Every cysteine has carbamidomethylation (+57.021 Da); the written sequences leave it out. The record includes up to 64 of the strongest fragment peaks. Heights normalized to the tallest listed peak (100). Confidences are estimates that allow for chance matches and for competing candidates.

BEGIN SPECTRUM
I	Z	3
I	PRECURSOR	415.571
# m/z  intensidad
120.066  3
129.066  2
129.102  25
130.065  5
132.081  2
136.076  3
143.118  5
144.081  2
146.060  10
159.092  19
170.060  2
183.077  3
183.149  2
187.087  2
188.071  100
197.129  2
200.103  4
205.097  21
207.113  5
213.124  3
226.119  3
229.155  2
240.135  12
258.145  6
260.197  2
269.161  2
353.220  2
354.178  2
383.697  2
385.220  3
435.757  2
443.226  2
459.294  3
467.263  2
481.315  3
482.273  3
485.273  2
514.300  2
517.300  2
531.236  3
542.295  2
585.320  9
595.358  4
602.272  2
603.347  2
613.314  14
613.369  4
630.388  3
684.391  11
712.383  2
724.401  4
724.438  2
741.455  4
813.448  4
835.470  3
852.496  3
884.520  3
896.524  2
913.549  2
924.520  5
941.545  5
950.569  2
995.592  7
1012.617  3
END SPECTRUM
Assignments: 205.097 = y1, 258.145 = b2, 613.369 = b5, 435.757 = b7(2+), 941.545 = b8, 187.087 = y1-H2O, 240.135 = b2-H2O, 481.315 = b4-H2O, 595.358 = b5-H2O, 724.438 = b6-NH3, 852.496 = b7-H2O, 924.520 = b8-NH3, 913.549 = a8, 443.226 = internal NKEA, 485.273 = internal EKIN, 159.092 = immonium W
Candidate sequences:
1. KEKINKEAVW | high
Mods: none
Molecular formula: C57H93N15O16
Share of listed intensity explained: 25%
Cleavages seen: 5 of 9
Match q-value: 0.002
Residues the ladder does not order: K1-E2, K3-N5, K6-E7

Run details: Source species: Caenorhabditis elegans. The sample: strain: syp-4::ha(ie29); gfp::cosa-1(meIs8); genotype: HA-tagged SYP-4, GFP-tagged COSA-1; material: meiotic nuclei from germline; time: young adult (48 hours after L1); medium: peptone-enriched nematode growth medium with E. coli OP50; treatment: bait: anti-HA antibody (SYP-4::HA); extract: anti-HA immunoprecipitation, in-gel digestion. The protease here was chymotrypsin.